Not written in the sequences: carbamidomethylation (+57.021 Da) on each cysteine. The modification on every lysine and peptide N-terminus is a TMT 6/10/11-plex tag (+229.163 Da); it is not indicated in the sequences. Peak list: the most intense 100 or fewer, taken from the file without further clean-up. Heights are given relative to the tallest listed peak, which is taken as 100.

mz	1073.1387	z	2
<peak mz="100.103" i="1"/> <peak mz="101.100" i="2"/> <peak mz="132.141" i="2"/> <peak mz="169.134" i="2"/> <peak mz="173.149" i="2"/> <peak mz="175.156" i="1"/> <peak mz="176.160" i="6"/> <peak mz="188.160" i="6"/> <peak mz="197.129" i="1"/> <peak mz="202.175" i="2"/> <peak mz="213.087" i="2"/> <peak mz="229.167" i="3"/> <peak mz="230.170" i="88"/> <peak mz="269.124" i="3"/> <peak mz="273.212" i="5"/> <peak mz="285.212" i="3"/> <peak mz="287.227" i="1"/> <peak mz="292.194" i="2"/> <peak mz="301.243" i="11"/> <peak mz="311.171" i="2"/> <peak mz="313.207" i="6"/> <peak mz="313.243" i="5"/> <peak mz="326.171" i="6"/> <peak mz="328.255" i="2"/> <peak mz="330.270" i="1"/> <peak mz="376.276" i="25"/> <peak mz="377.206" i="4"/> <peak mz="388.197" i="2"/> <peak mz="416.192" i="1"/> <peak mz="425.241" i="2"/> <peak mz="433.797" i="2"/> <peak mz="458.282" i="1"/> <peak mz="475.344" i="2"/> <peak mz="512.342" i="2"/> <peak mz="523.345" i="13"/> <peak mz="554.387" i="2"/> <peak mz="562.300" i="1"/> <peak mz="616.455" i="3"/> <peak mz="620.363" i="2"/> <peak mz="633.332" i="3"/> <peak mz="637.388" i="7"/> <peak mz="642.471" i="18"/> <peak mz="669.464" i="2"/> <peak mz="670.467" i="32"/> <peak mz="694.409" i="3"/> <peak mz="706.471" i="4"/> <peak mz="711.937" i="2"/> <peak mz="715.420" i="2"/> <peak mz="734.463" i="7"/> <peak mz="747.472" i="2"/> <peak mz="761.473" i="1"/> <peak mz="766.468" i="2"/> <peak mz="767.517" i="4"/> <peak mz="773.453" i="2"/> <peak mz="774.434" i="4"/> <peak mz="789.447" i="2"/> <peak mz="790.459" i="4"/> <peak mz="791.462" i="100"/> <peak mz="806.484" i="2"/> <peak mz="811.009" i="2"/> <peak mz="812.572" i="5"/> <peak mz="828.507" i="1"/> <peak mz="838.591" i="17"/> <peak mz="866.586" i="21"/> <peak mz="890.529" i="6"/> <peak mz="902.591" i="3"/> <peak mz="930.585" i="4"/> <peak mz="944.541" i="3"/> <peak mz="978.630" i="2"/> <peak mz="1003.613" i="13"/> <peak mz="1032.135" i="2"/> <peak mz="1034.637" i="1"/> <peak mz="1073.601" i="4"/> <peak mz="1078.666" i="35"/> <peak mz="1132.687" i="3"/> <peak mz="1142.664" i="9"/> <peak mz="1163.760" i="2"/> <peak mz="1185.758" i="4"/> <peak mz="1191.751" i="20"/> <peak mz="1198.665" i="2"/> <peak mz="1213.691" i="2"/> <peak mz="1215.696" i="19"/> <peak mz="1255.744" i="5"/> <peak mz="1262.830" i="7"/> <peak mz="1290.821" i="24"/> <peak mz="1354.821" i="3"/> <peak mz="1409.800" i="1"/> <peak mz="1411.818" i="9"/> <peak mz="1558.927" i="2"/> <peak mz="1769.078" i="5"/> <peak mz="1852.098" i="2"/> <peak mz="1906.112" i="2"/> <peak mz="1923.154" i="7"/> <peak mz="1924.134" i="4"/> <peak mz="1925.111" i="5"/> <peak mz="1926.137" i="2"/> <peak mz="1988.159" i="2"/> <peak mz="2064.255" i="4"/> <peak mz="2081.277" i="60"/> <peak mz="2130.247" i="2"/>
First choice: M(ox)KPVPDLVPGNFK
Reliability: firm
PTMs: oxidation on M1
Backbone bonds with an ion: 10 of 12
From protein: Fibrinogen alpha chain (FGA, P02671)
Location: 226-238
Measured neutral mass: 2144.263 Da
Order taken from the database: P3-V4, P5-D6
Fragment ions: 791.462 = y5; 230.170 = whole tag; 1078.666 = b6-CH4SO; 670.467 = b2-CH4SO; 376.276 = y1; 1290.821 = b8-CH4SO; 866.586 = b4-CH4SO; 1191.751 = b7-CH4SO; 1215.696 = y9; 523.345 = y2; 1003.613 = y7; 1411.818 = y11; 1142.664 = b6; 637.388 = y3; 734.463 = b2; 890.529 = y6; 326.171 = internal PDL; 1769.078 = y12; 1255.744 = b7; 774.434 = y5-NH3; 767.517 = b3-CH4SO; 377.206 = b1; 930.585 = b4; 706.471 = a2; 694.409 = y4; 269.124 = internal PGN; 1354.821 = b8; 902.591 = a4; 554.387 = internal KPV; 425.241 = internal VPDL; 1198.665 = y9-NH3; 1558.927 = b11-CH4SO; 620.363 = y3-NH3; 416.192 = internal PGNF

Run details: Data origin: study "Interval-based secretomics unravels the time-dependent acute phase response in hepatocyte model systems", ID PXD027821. Organism: Homo sapiens. Sample conditions: material: secretome (cell culture supernatant). Digest: trypsin. The spectra were recorded on Q Exactive.